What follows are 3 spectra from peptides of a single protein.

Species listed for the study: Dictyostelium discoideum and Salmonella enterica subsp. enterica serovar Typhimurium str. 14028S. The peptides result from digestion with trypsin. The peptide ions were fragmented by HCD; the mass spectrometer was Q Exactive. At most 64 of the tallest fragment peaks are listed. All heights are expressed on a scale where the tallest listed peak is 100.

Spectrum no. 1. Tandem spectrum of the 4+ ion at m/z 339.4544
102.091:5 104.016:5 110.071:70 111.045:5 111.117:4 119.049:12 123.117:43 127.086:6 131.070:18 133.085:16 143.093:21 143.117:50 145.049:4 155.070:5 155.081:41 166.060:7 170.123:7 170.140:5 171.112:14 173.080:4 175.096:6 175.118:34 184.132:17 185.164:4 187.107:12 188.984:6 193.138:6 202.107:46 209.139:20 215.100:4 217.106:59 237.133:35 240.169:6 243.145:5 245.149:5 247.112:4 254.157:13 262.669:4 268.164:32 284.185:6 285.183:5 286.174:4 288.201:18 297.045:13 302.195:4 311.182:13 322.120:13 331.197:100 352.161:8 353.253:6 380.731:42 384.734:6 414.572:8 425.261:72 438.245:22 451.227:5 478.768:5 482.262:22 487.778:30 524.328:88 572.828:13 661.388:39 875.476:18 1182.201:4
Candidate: LPGLVDVHVHLR - 99%
Interpreted peaks:
175.12  y1 +R
288.20  y2 +L
425.26  y3 +H
524.33  y4 +V
262.67  y4^2
661.39  y5 +H
331.20  y5^2
380.73  y6^2 +V
254.16  y6^3
875.48  y7 +D
438.25  y7^2
487.78  y8^2 +V
572.83  y10^2 +GL
414.57  y11^3 +P
311.18  y11^4
268.16  b3 +LPG
478.77  y8-H2O^2
240.17  a3
127.09  internal PG-CO
143.12  internal GL-CO
155.08  internal PG
171.11  internal GL
187.11  internal VD-CO
209.14  internal VH-CO
215.10  internal VD
237.13  internal VH
352.16  internal DVH
451.23  internal VDVH
482.26  internal PGLVD
110.07  immonium H

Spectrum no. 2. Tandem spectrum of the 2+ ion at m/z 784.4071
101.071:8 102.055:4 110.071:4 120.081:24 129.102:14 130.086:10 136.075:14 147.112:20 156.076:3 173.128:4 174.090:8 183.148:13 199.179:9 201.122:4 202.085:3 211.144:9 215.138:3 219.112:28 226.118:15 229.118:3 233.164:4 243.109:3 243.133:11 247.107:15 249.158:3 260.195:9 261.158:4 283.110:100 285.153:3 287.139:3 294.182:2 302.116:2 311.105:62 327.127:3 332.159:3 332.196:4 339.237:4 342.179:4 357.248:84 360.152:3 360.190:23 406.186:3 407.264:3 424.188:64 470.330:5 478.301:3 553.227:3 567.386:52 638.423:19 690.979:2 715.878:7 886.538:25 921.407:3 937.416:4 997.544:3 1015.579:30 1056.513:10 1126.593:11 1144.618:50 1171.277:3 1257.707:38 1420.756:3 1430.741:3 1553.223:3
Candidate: M(ox)YLEETFAPLPLK - 99%
Interpreted peaks:
147.11  y1 +K
260.20  y2 +L
357.25  y3 +P
470.33  y4 +L
567.39  y5 +P
638.42  y6 +A
886.54  y8 +TF
1015.58  y9 +E
1144.62  y10 +E
1257.71  y11 +L
1420.76  y12 +Y
311.11  b2 +M(ox)Y
424.19  b3 +L
553.23  b4 +E
129.10  y1-H2O
130.09  y1-NH3
339.24  y3-H2O
247.11  b2-CH4SO
360.19  b3-CH4SO
283.11  a2
183.15  internal PL-CO
211.14  internal PL
215.14  internal LE-CO
219.11  internal FA
243.13  internal LE
102.06  immonium E
120.08  immonium F
136.08  immonium Y

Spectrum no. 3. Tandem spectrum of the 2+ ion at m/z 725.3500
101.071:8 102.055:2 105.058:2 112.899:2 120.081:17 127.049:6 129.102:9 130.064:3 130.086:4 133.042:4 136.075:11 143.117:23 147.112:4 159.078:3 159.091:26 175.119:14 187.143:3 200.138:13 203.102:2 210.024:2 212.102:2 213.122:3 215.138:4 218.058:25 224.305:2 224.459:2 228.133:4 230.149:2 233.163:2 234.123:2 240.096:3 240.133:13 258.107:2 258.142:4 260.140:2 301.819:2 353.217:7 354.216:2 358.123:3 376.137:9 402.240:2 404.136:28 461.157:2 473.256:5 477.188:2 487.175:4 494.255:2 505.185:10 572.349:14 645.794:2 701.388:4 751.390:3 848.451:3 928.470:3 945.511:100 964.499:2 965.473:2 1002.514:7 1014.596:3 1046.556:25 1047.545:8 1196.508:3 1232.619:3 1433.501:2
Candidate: C(cam)GWTPFEGLQVR - 99%
Interpreted peaks:
175.12  y1 +R
402.24  y3 +QV
572.35  y5 +GL
701.39  y6 +E
848.45  y7 +F
945.51  y8 +P
473.26  y8^2
1046.56  y9 +T
1232.62  y10 +W
218.06  b2 +C(cam)G
404.14  b3 +W
505.19  b4 +T
928.47  y8-NH3
487.18  b4-H2O
133.04  a1
376.14  a3
477.19  a4
200.14  internal QV-CO
228.13  internal QV
101.07  immonium Q
102.06  immonium E
120.08  immonium F
159.09  immonium W

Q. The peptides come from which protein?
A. Multifunctional protein pyr1-3 (pyr1-3, P20054, Dictyostelium discoideum).